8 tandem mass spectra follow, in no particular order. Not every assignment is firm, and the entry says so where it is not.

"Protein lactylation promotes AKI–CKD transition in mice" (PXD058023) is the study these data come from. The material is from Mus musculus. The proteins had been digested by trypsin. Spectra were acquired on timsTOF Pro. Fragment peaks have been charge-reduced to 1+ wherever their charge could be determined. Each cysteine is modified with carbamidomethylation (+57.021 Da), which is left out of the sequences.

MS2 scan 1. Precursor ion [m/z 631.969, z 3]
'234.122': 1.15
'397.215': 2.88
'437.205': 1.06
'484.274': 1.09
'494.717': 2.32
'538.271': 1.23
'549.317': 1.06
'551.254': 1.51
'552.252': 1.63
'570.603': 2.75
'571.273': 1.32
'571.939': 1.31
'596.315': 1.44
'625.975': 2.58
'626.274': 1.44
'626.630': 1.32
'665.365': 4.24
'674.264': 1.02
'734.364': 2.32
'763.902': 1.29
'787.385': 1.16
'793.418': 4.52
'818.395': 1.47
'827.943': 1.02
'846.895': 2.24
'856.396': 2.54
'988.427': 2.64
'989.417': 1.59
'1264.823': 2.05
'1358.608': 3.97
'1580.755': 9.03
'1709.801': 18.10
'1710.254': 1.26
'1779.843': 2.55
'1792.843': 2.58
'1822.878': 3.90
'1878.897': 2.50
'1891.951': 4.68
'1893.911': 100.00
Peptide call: ALENCREDLQEK[hydroxyisobutyryl]FR [0.85]; else anything else [0.15]
PTMs: hydroxyisobutyrylation on K12
From protein: Carbonyl reductase [NADPH] 3 (Cbr3, Q8K354)
Annotated peaks: 665.365 (y4), 793.418 (y5), 397.215 (y5++), 1580.755 (y11), 1709.801 (y12), 570.603 (y12+++), 1822.878 (y13), 437.205 (b7++), 988.427 (b8), 494.717 (b8++), 551.254 (b9++), 1358.608 (b11), 846.895 (y12-NH3++), 625.975 (p-H2O+++), 1893.911 (p)

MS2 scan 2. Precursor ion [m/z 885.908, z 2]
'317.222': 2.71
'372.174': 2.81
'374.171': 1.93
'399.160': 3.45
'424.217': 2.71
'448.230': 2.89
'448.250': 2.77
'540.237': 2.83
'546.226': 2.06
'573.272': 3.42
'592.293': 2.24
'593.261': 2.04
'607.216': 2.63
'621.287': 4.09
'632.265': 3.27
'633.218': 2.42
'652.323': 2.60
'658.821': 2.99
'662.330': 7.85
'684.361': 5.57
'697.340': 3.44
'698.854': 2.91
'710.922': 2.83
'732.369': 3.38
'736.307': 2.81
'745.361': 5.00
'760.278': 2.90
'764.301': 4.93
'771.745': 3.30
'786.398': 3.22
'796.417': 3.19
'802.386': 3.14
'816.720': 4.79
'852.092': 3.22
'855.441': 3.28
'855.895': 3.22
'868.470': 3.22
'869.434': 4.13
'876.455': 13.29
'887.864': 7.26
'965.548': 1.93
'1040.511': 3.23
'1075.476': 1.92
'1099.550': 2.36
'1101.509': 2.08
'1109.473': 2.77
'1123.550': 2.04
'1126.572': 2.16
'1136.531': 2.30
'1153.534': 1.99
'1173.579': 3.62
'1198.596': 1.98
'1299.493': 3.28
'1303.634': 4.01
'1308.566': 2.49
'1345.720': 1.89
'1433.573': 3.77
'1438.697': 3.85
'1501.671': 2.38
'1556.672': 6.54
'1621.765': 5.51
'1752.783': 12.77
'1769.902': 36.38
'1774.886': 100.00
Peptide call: LEENYDMK[hydroxyisobutyryl]DVLCR [0.40]; else anything else [0.60]
Annotated peaks: 448.230 (y3), 662.330 (y5), 876.455 (y6), 372.174 (b3), 764.301 (b6), 1109.473 (b8), 736.307 (a6)

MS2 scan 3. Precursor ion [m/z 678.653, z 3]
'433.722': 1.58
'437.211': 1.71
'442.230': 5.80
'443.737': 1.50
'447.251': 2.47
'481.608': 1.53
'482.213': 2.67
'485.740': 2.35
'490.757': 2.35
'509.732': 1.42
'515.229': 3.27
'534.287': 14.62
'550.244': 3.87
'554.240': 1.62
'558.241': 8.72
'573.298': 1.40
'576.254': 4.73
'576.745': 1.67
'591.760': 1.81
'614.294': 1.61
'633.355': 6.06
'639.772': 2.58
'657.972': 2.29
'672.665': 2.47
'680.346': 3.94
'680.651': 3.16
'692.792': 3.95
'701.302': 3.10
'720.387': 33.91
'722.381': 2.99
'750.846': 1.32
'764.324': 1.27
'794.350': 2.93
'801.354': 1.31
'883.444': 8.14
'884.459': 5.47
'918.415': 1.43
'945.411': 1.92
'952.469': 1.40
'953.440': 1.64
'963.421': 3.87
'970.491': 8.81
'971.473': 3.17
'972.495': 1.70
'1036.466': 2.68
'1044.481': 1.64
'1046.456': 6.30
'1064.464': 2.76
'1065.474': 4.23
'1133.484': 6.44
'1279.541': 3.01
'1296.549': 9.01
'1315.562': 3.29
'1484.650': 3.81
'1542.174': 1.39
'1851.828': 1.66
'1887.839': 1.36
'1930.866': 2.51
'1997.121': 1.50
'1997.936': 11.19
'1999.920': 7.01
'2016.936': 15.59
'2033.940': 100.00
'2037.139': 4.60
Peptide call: EDK[hydroxyisobutyryl]HFGYTSYSVSNSVK [0.90]
PTMs: hydroxyisobutyrylation on K3
From protein: Cathepsin B (Ctsb, P10605)
Annotated peaks: 447.251 (y4), 534.287 (y5), 633.355 (y6), 720.387 (y7), 883.444 (y8), 442.230 (y8++), 970.491 (y9), 485.740 (y9++), 963.421 (b7), 482.213 (b7++), 1064.464 (b8), 576.254 (b9++), 701.302 (b11++), 794.350 (b13++), 1887.839 (b16), 433.722 (y8-NH3++), 952.469 (y9-H2O), 945.411 (b7-H2O), 1046.456 (b8-H2O), 1133.484 (b9-H2O), 1296.549 (b10-H2O), 692.792 (b11-NH3++), 1036.466 (a8), 2033.940 (p), 614.294 (int DK[hydroxyisobutyryl]HF)

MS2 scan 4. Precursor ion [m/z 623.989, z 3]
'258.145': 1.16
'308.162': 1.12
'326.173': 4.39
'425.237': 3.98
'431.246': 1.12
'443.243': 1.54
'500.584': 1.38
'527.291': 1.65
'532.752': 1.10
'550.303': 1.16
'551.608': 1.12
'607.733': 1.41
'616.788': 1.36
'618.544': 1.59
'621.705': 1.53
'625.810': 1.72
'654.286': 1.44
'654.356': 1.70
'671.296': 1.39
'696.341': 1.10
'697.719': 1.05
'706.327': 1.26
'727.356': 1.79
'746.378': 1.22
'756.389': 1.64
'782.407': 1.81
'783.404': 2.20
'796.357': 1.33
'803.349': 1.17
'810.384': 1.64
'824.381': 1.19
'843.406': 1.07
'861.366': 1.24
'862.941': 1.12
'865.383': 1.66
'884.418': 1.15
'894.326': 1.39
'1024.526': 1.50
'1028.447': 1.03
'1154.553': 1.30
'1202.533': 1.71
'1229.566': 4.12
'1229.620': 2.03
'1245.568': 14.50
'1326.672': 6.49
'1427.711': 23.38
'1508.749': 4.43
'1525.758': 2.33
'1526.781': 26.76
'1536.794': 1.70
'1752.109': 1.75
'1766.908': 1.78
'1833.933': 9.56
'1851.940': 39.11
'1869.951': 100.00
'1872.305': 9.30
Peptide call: EK[hydroxyisobutyryl]VTNSTELQHQLEK [0.40]; else anything else [0.60]
Annotated peaks: 654.356 (y5), 782.407 (y6), 1024.526 (y8), 1326.672 (y11), 1427.711 (y12), 1526.781 (y13), 443.243 (b3), 258.145 (y2-H2O), 1508.749 (y13-H2O), 326.173 (b2-H2O), 425.237 (b3-H2O), 727.356 (b6-H2O), 1869.951 (p)

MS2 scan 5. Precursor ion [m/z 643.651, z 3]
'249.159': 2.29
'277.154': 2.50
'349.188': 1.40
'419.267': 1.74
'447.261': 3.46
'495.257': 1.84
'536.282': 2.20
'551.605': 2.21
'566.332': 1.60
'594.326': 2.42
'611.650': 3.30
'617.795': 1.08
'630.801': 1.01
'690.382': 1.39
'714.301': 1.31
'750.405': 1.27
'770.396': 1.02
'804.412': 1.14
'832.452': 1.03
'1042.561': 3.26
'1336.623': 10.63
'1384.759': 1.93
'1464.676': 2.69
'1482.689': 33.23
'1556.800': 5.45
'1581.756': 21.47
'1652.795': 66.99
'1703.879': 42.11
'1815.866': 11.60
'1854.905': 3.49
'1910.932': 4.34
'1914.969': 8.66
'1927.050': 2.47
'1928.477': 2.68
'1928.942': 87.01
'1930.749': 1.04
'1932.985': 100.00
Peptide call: LYAVFTDYEHDK[hydroxyisobutyryl]VSR [0.90]
PTMs: hydroxyisobutyrylation on K12
From protein: Polyribonucleotide nucleotidyltransferase 1, mitochondrial (Pnpt1, Q8K1R3)
Annotated peaks: 690.382 (y5), 617.795 (y9++), 1482.689 (y11), 1581.756 (y12), 1652.795 (y13), 551.605 (y13+++), 1815.866 (y14), 277.154 (b2), 447.261 (b4), 594.326 (b5), 1464.676 (y11-H2O), 249.159 (a2), 419.267 (a4), 566.332 (a5), 1928.942 (p)

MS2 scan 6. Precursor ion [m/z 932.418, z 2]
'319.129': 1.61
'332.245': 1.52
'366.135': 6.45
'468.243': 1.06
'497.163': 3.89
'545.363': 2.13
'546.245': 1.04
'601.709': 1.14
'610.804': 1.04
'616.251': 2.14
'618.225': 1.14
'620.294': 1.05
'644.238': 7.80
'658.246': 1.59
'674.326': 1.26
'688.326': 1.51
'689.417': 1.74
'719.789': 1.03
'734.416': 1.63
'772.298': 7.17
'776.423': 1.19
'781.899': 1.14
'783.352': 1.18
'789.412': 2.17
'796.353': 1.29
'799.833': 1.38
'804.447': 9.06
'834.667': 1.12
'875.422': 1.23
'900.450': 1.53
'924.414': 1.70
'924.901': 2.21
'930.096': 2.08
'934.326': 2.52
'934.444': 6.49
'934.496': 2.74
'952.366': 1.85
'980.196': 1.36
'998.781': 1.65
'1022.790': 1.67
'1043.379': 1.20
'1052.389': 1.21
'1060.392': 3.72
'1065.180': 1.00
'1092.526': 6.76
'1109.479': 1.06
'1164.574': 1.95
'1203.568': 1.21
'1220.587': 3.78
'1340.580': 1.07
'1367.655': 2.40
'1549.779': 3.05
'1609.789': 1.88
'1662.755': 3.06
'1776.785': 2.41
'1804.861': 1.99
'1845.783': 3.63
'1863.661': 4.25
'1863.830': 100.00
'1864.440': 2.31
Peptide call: SDYMFQCGADGSK[hydroxyisobutyryl]ALK [0.85]; else anything else [0.15]
PTMs: hydroxyisobutyrylation on K13
Annotated peaks: 545.363 (y4), 689.417 (y6), 804.447 (y7), 1092.526 (y10), 1220.587 (y11), 610.804 (y11++), 1367.655 (y12), 1776.785 (y15), 366.135 (b3), 497.163 (b4), 644.238 (b5), 772.298 (b6), 1060.392 (b9), 1203.568 (y11-NH3), 1043.379 (b9-NH3), 1863.830 (p)

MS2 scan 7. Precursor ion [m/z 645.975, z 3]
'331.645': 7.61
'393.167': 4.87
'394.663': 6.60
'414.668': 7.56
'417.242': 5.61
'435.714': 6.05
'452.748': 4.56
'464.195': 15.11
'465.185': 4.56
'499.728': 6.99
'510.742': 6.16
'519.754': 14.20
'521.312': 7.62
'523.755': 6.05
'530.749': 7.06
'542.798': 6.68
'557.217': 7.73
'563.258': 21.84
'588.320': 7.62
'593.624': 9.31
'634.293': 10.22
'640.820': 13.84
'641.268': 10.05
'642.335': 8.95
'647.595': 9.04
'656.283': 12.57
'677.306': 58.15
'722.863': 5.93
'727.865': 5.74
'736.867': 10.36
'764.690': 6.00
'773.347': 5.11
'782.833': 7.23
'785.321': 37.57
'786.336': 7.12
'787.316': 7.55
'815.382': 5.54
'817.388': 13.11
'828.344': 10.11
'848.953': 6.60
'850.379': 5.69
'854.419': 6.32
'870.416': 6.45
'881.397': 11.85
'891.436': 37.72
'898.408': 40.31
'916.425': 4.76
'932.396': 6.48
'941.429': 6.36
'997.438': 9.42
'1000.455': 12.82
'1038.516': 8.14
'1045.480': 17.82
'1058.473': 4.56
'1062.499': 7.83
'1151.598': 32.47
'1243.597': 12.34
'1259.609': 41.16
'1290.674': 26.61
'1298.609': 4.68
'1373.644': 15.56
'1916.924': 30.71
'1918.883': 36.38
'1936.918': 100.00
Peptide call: SCHTAVELFK[hydroxyisobutyryl]NVCER [0.90]
PTMs: hydroxyisobutyrylation on K10
From protein: Protein sel-1 homolog 1 (Sel1l, Q9Z2G6)
Annotated peaks: 464.195 (y3), 563.258 (y4), 677.306 (y5), 891.436 (y6), 1038.516 (y7), 519.754 (y7++), 1151.598 (y8), 640.820 (y9++), 557.217 (b5), 656.283 (b6), 785.321 (b7), 393.167 (b7++), 898.408 (b8), 1045.480 (b9), 1259.609 (b10), 1373.644 (b11), 736.867 (b12++), 881.397 (b14++), 510.742 (y7-H2O++), 916.425 (y14-NH3++), 727.865 (b12-H2O++), 870.416 (a8)

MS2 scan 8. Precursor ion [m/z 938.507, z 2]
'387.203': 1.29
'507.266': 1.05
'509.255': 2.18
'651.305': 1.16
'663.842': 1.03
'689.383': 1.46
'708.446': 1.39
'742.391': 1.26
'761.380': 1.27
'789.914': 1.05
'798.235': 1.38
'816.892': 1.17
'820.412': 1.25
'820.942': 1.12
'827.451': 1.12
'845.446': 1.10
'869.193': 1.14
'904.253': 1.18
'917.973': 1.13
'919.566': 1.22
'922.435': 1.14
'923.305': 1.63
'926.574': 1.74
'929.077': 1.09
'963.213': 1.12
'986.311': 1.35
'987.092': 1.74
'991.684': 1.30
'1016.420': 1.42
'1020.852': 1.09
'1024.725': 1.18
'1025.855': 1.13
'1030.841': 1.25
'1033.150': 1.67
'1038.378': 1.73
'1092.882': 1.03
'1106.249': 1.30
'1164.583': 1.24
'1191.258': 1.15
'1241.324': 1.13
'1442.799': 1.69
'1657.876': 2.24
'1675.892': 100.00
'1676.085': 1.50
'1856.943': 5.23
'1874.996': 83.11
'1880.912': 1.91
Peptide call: TVPK[hydroxyisobutyryl]TVDNFVALATGEK [0.35]; else anything else [0.65]
Annotated peaks: 689.383 (y7), 1164.583 (y11), 789.914 (y14++), 1675.892 (y15), 827.451 (b7), 1442.799 (b13), 1657.876 (y15-H2O)